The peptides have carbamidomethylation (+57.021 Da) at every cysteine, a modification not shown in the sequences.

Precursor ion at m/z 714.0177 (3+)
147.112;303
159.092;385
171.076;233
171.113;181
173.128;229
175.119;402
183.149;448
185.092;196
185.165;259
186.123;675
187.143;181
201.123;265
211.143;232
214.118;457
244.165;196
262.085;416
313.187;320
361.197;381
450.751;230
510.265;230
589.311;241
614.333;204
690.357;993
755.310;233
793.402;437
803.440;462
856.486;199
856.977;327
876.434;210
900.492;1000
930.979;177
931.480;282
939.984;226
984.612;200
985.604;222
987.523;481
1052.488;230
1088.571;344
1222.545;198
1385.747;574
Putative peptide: TCQVEHPSLTSPLTVEWR (high, 99%)
Modified residues: only the fixed ones
Formula: C93H146N26O30S
Matched intensity: 64%
Observed mass: 2139.031 Da
Order taken from the database: T1-C2, Q3-H6, P7-L9, V15-E16
Assigned peaks:
147.112;303 unknown
159.092;385 immonium W
171.076;233 unknown
171.113;181 unknown
173.128;229 int(SL-28)
175.119;402 y1
183.149;448 int(PL-28)
185.092;196 int(PS)
185.165;259 unknown
186.123;675 unknown
187.143;181 unknown
201.123;265 int(SL)
211.143;232 int(PL)
214.118;457 unknown
244.165;196 unknown
262.085;416 b2
313.187;320 unknown
361.197;381 y2
450.751;230 y7^2
510.265;230 unknown
589.311;241 y4
614.333;204 unknown
690.357;993 y5
755.310;233 b6
793.402;437 unknown
803.440;462 y6
856.486;199 unknown
856.977;327 unknown
876.434;210 unknown
900.492;1000 y7
930.979;177 y16-18^2
931.480;282 y16-17^2
939.984;226 y16^2
984.612;200 unknown
985.604;222 unknown
987.523;481 y8
1052.488;230 b9
1088.571;344 y9
1222.545;198 b11-18
1385.747;574 y12

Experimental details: Source species: Homo sapiens. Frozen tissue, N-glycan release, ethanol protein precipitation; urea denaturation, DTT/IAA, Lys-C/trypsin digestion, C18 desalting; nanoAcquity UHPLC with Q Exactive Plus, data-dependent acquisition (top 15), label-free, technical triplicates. Recorded for this sample: material: lung tissue; clinical group: lung adenocarcinoma tumor; method: nanoLC-MS/MS, Q Exactive Plus, data-dependent, label-free. Note that fragmentation was by HCD.